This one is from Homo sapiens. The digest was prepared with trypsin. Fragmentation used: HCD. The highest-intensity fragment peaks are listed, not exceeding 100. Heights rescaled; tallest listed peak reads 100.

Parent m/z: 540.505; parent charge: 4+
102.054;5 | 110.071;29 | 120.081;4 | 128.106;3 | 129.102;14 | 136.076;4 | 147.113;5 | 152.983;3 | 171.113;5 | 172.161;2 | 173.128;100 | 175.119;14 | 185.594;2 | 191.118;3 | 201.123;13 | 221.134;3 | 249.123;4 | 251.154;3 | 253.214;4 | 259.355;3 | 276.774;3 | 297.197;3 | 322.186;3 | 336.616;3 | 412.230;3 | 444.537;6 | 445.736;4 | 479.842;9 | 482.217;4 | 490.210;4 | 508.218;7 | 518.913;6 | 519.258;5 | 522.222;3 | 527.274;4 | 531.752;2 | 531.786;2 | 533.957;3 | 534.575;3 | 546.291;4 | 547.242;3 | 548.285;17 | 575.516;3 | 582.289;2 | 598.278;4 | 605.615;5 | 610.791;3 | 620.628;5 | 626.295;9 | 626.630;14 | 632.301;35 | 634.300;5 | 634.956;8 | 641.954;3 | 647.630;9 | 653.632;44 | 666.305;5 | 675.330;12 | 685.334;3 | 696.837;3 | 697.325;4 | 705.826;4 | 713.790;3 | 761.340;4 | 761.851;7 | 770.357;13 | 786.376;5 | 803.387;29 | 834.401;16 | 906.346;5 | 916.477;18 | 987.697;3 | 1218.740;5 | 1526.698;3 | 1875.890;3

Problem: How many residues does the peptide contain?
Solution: Length: 18 residues.

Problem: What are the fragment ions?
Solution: 173.128: a2, 653.632: y16+++, 632.301: y10-H2O++, 110.071: imm H, 803.387: y6, 916.477: y7, 834.401: y13++, 175.119: y1, 770.357: y12++, 201.123: b2, 675.330: y5, 605.615: y14+++, 102.054: imm E, 171.113: internal LG, 546.291: y4, 705.826: y11++, 527.274: y8++, 697.325: y11-NH3++

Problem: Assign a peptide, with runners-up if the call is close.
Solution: SLGSM[Oxidation]KEENNHLQEELER (0.99)

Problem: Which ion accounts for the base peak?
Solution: The ion observed at m/z 173.128 is a2. It represents the first 2 residues (SL), charge 1+, minus CO.

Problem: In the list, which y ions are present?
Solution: y1, y4, y5, y6, y7, y8, y11, y12, y13, y14 and y16.

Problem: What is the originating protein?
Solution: Thyroid receptor-interacting protein 11 (TRIP11, Q15643), residues 854 to 871.

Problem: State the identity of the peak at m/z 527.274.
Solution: The identity of the m/z 527.274 peak is y8++: the last 8 residues (HLQEELER), charge 2+.